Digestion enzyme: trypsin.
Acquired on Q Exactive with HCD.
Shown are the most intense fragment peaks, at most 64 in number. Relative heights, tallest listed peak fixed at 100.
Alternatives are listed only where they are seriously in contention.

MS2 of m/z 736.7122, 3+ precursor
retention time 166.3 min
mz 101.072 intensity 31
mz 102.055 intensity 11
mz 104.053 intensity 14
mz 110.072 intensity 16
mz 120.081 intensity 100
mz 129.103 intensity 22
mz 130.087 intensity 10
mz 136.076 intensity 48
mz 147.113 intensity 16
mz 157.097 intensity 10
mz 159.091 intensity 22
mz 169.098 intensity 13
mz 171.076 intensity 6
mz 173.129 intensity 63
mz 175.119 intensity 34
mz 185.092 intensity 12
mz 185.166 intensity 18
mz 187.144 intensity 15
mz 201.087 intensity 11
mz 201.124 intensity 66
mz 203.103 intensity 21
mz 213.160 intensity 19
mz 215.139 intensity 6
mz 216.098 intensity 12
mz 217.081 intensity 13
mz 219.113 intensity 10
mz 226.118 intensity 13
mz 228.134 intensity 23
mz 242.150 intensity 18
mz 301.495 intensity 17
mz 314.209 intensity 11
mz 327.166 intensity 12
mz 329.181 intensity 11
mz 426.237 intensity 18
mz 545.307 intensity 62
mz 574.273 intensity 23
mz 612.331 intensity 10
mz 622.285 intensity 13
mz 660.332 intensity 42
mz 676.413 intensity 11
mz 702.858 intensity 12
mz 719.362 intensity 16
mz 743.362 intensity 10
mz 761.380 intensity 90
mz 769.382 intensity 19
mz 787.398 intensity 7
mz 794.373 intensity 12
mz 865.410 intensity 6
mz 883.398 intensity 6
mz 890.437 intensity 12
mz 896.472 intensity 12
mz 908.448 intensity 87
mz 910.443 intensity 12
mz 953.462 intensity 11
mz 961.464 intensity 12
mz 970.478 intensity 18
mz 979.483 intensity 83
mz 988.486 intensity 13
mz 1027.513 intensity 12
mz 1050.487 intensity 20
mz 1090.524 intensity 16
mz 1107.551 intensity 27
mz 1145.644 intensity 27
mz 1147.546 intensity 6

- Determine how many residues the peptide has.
  21 residues in total.

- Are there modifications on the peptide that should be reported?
  Nope.

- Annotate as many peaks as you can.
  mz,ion
175.12,y1 +R
545.31,y5
660.33,y6 +D
761.38,y7 +T
908.45,y8 +F
979.48,y9 +A
1107.55,y10 +Q
702.86,y13^2+ +PSL
201.12,b2 +SI
314.21,b3 +L
988.49,b10
743.36,y7-H2O
890.44,y8-H2O
961.46,y9-H2O
1090.52,y10-NH3
612.33,b6-H2O
787.40,b8-NH3
970.48,b10-H2O
173.13,a2
157.10,int SP-CO
185.09,int SP
203.10,int TT
216.10,int NT
217.08,int TD
219.11,int AF
228.13,int LN
242.15,int LQ
329.18,int LNT
426.24,int PSLQ
101.07,Imm-Q
102.06,Imm-E
120.08,Imm-F

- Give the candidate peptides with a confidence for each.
  SILNTTSSPSLQAFTDGALER, 99%

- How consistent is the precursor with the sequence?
  The expected m/z is 736.7096, making the error +3.5 ppm.

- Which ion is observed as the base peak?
  The peak at m/z 120.081 comes from Imm-F, that is, the immonium ion of phenylalanine.

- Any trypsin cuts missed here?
  No.